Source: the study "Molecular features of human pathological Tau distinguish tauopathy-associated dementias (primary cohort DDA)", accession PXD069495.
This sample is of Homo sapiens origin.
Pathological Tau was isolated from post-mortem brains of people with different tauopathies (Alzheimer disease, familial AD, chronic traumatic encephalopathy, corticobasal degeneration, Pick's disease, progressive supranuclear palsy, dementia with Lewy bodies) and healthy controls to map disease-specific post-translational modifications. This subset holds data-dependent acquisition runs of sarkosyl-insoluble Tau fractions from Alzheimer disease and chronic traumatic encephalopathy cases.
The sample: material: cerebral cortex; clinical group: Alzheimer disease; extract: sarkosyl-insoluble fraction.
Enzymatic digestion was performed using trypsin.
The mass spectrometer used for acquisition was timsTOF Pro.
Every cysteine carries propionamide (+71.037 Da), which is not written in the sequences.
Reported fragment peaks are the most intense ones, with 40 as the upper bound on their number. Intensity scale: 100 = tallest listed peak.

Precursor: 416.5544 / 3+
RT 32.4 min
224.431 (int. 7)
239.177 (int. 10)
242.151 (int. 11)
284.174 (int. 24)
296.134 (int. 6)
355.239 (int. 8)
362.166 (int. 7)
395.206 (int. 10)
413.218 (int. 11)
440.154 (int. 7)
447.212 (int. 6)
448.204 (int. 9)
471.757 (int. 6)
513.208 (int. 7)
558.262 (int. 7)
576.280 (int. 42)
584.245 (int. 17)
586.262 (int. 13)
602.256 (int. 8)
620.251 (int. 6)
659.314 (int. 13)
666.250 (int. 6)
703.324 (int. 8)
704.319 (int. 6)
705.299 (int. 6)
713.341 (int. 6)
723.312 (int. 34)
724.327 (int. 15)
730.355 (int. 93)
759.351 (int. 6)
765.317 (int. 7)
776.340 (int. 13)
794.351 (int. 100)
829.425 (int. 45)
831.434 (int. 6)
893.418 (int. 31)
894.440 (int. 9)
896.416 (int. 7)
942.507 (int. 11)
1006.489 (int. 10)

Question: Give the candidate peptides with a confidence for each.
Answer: LGALVAM[Oxidation]YEHK [0.99]

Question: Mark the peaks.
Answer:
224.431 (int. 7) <?>
239.177 (int. 10) <?>
242.151 (int. 11) <b3>
284.174 (int. 24) <y2>
296.134 (int. 6) <?>
355.239 (int. 8) <b4>
362.166 (int. 7) <y5++>
395.206 (int. 10) <y3-H2O>
413.218 (int. 11) <y3>
440.154 (int. 7) <?>
447.212 (int. 6) <y7++>
448.204 (int. 9) <?>
471.757 (int. 6) <?>
513.208 (int. 7) <?>
558.262 (int. 7) <y4-H2O>
576.280 (int. 42) <y4>
584.245 (int. 17) <?>
586.262 (int. 13) <?>
602.256 (int. 8) <?>
620.251 (int. 6) <?>
659.314 (int. 13) <y5-CH4SO>
666.250 (int. 6) <?>
703.324 (int. 8) <?>
704.319 (int. 6) <?>
705.299 (int. 6) <y5-H2O>
713.341 (int. 6) <?>
723.312 (int. 34) <y5>
724.327 (int. 15) <?>
730.355 (int. 93) <y6-CH4SO>
759.351 (int. 6) <?>
765.317 (int. 7) <?>
776.340 (int. 13) <y6-H2O>
794.351 (int. 100) <y6>
829.425 (int. 45) <y7-CH4SO>
831.434 (int. 6) <?>
893.418 (int. 31) <y7>
894.440 (int. 9) <?>
896.416 (int. 7) <?>
942.507 (int. 11) <y8-CH4SO>
1006.489 (int. 10) <y8>

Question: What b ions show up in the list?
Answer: b3 and b4.